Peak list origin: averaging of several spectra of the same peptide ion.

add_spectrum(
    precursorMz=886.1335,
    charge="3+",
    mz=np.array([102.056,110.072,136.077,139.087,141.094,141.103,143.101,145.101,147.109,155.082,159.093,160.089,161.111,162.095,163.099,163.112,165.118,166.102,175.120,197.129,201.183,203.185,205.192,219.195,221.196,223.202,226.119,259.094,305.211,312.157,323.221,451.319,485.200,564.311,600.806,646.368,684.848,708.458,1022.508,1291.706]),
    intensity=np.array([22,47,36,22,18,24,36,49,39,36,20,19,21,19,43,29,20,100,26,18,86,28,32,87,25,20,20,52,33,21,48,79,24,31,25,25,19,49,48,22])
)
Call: [iTRAQ8plex]-QMWNSAITEPGAGSDVGSLK[iTRAQ8plex] [very likely]
Chemical formula: C101[13C]14H186N30[15N]2O37S
Theoretical neutral mass: 2655.3788 Da
Matched intensity: 23%
Bonds covered: 5 of 19
Source protein: Crotonobetainyl-CoA reductase (caiA, P60584)
Protein's organism: Escherichia coli
Order not shown by the fragments: Q1-M2, W3-A6, I7-E9, P10-V16, G17-L19
Labelled peaks:
- imm E, 102.06
- imm W, 159.09
- whole tag, 305.21
- y1, 451.32
- b2, 564.31
- y11 2+, 646.37
- y4, 708.46
- b6, 1022.51
- y11, 1291.71

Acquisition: The sample is from Escherichia coli. Method used for fragmentation: HCD.